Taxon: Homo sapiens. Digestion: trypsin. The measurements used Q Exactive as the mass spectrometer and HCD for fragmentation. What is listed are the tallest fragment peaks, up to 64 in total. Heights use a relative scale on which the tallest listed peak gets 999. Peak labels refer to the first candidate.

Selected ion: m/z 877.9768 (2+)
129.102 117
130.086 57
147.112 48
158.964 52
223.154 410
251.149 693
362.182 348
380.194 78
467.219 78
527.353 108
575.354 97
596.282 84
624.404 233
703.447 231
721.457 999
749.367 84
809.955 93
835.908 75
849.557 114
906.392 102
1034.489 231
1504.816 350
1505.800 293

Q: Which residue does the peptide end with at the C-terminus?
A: Lysine, written K.

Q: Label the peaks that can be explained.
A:
y7	721.457
b2	251.149
a2	223.154
b3-H2O	362.182
y6	624.404
b8	1034.489
y1-H2O	129.102
y8	849.557
y5	527.353
b7	906.392
internal PPPGLI	575.354
b5-H2O	596.282
b4	467.219
b3	380.194
y1-NH3	130.086
y1	147.112

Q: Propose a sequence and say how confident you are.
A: HLESFYEKPPPGLIK
How sure: 99%

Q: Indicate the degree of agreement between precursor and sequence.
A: Calculated m/z 877.9774 implies an error of -0.7 ppm.